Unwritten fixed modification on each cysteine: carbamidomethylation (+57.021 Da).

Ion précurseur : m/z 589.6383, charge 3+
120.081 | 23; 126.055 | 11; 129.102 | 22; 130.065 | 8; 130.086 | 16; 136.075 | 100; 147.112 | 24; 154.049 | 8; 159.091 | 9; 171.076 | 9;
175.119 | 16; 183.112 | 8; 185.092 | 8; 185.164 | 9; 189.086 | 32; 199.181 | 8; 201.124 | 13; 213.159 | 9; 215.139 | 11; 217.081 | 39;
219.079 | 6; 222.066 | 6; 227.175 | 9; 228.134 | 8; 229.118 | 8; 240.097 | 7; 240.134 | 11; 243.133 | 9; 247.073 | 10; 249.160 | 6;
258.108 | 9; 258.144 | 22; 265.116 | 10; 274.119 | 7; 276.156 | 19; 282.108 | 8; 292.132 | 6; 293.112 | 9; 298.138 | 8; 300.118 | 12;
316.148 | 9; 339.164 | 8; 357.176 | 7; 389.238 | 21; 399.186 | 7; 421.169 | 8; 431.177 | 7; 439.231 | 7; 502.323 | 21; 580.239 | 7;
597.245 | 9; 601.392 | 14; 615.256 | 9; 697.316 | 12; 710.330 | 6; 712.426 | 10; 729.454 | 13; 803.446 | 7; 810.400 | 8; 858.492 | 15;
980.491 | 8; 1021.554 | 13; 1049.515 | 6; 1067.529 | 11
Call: SEVDTTLYEQVLLEK
Conf.: very strong
Chemical formula: C78H127N17O29; Calculated mass: 1765.8986 Da; Bond coverage: 11 of 14; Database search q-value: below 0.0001; Protein match: Anoctamin-10 (Ano10, Q8BH79); Location: 472-486; Protein's organism: Mus musculus; Order not shown by the fragments: S1-E2, T5-L7
Marked peaks: y1-H2O 129.10 | y1-NH3 130.09 | immonium Y 136.08 | y1 147.11 | internal VL-CO 185.16 | a2 189.09 | internal LL-CO 199.18 | internal EV-CO 201.12 | internal VL 213.16 | internal TL 215.14 | b2 217.08 | internal LL 227.18 | internal QV 228.13 | internal EV 229.12 | internal EQ-H2O 240.10 | internal LE 243.13 | internal EQ 258.11 | y2-H2O 258.14 | internal YE-CO 265.12 | y2 276.16 | internal YE 293.11 | b3-H2O 298.14 | b3 316.15 | internal EQV-H2O 339.16 | internal EQV 357.18 | y3 389.24 | internal YEQ 421.17 | b4 431.18 | y4 502.32 | y5 601.39 | b6-H2O 615.26 | y6-NH3 712.43 | y6 729.45 | y7 858.49 | y8 1021.55

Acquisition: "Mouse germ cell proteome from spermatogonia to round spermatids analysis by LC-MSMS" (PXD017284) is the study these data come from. This one is from Mus musculus. Sample details: material: male germ cells; time: round spermatids; fraction: fraction 1. Digestion was done with trypsin. Mass spectrometer: Q Exactive HF. Fragmentation method: HCD.